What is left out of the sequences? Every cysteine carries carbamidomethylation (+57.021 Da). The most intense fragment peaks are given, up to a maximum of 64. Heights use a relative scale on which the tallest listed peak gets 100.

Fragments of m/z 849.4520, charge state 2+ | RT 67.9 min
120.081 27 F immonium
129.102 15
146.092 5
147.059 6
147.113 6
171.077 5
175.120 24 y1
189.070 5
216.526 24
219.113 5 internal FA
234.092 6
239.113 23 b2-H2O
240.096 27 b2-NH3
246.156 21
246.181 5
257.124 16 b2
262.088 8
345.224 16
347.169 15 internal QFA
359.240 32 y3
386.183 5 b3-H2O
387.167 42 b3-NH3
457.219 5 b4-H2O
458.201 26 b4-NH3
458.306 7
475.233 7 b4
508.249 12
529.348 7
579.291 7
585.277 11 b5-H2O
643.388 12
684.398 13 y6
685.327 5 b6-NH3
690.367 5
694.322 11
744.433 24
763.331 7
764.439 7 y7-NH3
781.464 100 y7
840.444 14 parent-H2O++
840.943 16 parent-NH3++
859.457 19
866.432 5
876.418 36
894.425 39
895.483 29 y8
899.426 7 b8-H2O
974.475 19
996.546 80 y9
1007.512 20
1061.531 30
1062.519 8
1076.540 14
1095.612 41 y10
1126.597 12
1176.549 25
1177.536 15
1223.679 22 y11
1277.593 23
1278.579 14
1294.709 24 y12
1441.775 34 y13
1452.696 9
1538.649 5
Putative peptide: QQFAQVTNPPIDAIR
Match probability: 99%
Molecular formula: C75H120N22O23
Bonds covered: 10 of 14
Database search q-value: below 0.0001
Protein's organism: Streptococcus mutans
Precursor neutral mass: 1696.889 Da
Stretches of unproven order: P10-D12, A13-I14

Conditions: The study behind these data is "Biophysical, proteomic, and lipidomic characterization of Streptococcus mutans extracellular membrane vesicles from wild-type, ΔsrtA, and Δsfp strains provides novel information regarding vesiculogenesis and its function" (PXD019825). Sample: Streptococcus mutans serotype C. Sample conditions: material: cytoplasmic membrane; medium: Terleckyj defined medium; genotype: srtA deletion. Digestion of the proteins employed trypsin. What were the spectra measured on? Q Exactive HF.